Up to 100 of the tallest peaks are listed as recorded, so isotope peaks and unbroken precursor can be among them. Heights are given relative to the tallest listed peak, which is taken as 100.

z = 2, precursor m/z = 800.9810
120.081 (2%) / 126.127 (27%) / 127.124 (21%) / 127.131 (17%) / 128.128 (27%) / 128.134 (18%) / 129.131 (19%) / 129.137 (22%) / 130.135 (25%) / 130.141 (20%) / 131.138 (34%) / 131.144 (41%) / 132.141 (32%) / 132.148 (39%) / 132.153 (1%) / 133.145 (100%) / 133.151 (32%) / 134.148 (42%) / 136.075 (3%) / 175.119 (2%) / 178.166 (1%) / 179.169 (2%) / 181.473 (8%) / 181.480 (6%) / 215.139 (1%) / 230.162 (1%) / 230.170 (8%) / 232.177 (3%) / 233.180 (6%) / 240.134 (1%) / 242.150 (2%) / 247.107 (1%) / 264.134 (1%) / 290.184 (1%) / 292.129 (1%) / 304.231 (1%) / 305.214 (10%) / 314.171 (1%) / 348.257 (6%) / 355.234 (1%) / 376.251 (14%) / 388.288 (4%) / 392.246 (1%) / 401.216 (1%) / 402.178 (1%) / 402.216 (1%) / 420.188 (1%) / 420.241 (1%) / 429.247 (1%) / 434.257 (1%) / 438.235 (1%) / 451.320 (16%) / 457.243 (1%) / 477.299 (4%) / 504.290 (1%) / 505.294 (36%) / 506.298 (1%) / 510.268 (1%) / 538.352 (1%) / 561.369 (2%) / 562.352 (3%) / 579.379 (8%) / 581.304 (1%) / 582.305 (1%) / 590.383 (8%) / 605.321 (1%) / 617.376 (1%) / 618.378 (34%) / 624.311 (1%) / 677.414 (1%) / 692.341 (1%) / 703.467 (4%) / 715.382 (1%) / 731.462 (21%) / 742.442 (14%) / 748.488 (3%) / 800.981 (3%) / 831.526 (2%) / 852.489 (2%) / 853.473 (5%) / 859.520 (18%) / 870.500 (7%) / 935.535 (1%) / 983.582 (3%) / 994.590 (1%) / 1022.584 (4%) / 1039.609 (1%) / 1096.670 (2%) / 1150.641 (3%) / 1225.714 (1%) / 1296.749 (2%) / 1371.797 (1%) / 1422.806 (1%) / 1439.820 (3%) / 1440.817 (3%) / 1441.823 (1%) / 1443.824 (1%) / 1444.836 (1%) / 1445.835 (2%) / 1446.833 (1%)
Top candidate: [TMTpro]-AELIQYQK[TMTpro] - near certain
Mods: a TMTpro tag on the N-terminus and a TMTpro tag on K8
Molecular formula: C61[13C]14H123N13[15N]4O20
Matched intensity: 89%
Bond coverage: 7 of 7
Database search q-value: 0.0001
Neutral mass: 1599.947 Da
Order not shown by the fragments: none
Fragment ions:
  451.320 y1
  579.379 y2
  742.442 y3
  870.500 y4
  983.582 y5
  1096.670 y6
  1225.714 y7
  376.251 b1
  505.294 b2
  618.378 b3
  731.462 b4
  859.520 b5
  1022.584 b6
  1150.641 b7
  561.369 y2-H2O
  562.352 y2-NH3
  852.489 y4-H2O
  853.473 y4-NH3
  348.257 a1
  477.299 a2
  590.383 a3
  703.467 a4
  831.526 a5
  994.590 a6
  800.981 p^2+
  242.150 internal IQ
  264.134 internal QY-CO
  292.129 internal QY
  355.234 internal LIQ
  420.188 internal QYQ
  136.075 Imm-Y
  305.214 intact tag
  126.127 reporter
  127.124 reporter
  127.131 reporter
  128.128 reporter
  128.134 reporter
  129.131 reporter
  129.137 reporter
  130.135 reporter
  130.141 reporter
  131.138 reporter
  131.144 reporter
  132.141 reporter
  132.148 reporter
  132.153 reporter
  133.145 reporter
  133.151 reporter
  134.148 reporter
  506.298 b2 M+1

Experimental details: The study covers Homo sapiens and Mus musculus. The sample: run type: fraction series; material: hippocampus; tmt channels: wild type and Crbn knockout mice (4 each); fraction: 14. Enzyme: trypsin. Acquired on Orbitrap Eclipse with HCD.